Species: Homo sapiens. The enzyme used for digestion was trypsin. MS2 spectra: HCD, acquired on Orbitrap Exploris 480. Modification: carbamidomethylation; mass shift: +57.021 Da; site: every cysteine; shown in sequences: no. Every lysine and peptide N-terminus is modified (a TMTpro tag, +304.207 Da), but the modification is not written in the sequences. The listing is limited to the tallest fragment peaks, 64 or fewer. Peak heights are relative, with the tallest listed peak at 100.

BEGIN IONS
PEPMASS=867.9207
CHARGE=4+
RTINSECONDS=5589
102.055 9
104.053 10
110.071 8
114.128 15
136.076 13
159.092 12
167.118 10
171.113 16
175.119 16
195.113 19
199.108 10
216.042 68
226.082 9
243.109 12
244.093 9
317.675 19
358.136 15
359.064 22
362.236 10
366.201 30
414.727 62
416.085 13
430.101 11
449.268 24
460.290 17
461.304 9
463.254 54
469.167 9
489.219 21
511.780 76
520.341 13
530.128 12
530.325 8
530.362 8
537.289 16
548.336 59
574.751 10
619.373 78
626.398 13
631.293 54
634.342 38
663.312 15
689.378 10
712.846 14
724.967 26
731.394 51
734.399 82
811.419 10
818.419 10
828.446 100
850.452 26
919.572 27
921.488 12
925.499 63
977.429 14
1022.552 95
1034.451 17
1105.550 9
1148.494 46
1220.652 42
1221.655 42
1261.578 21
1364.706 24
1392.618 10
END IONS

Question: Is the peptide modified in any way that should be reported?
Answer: Yes. Modification list: phosphorylation on Y6.

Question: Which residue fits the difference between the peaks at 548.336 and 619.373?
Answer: The step is 71.037; alanine (A) has residue mass 71.037 and matches it.

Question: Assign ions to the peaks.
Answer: y(1) +R (175.12), y(4) +PHQ (537.29), y(5) +P (634.34), y(5)^2 (317.68), y(6) +P (731.39), y(6)^2 (366.20), y(7) +P (828.45), y(7)^2 (414.73), y(8) +P (925.50), y(8)^2 (463.25), y(9) +P (1022.55), y(9)^2 (511.78), y(11) +PT (1220.65), y(13) +GS (1364.71), b(1) +G (362.24), b(2) +S (449.27), b(3) +V (548.34), b(4) +A (619.37), b(5) +D (734.40), b(6) +Y[Phospho] (977.43), b(7) +G (1034.45), b(8) +N (1148.49), b(9) +L (1261.58), b(10) +M (1392.62), y(7)-17 (811.42), b(3)-18 (530.33), a(3) (520.34), internal-PP-28 (167.12), internal-VA (171.11), internal-PP (195.11), internal-PT (199.11), internal-EN-18 (226.08), internal-NQ (243.11), internal-EN (244.09), internal-NQD (358.14), internal-DY[Phospho] (359.06), internal-DY[Phospho]G (416.09), internal-ADY[Phospho] (430.10), internal-DY[Phospho]GN (530.13), imm E (102.06), imm M (104.05), imm H (110.07), imm Y (136.08), imm Y(ph) (216.04), y(11)+i (1221.66)

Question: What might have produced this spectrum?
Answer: {"GSVADY[Phospho]GNLMENQDLLGSPTPPPPPPHQR": "secure, 99%"}